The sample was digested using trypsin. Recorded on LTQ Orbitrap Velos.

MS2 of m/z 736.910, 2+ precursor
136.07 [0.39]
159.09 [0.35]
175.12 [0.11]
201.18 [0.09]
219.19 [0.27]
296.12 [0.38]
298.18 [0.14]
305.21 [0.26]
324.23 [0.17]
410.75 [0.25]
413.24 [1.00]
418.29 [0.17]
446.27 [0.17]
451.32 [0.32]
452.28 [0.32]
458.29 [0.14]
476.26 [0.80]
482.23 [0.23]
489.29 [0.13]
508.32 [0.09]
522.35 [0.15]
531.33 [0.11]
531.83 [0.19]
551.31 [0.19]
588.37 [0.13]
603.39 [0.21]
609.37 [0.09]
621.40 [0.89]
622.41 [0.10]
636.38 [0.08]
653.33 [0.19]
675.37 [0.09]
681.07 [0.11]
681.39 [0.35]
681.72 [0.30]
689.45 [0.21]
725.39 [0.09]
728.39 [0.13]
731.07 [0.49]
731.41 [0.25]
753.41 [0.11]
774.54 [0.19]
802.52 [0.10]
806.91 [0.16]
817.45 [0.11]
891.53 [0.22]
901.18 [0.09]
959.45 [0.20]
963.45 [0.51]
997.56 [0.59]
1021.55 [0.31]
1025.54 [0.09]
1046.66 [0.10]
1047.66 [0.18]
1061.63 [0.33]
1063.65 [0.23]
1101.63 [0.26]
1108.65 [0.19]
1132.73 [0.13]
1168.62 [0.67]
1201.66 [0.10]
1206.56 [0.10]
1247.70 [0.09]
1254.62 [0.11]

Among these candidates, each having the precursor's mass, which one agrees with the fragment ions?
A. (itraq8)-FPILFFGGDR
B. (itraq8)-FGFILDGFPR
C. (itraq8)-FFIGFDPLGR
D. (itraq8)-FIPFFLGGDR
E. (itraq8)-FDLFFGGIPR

(itraq8)-FGFILDGFPR, labeled B.

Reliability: high, 98%
Interpreted peaks:
y4 476.26
b6 997.56
b1 452.28
y9 1021.55
cleaved tag 305.21
parent-NH3++ 728.39
y1 175.12
y7 817.45
b8 1201.66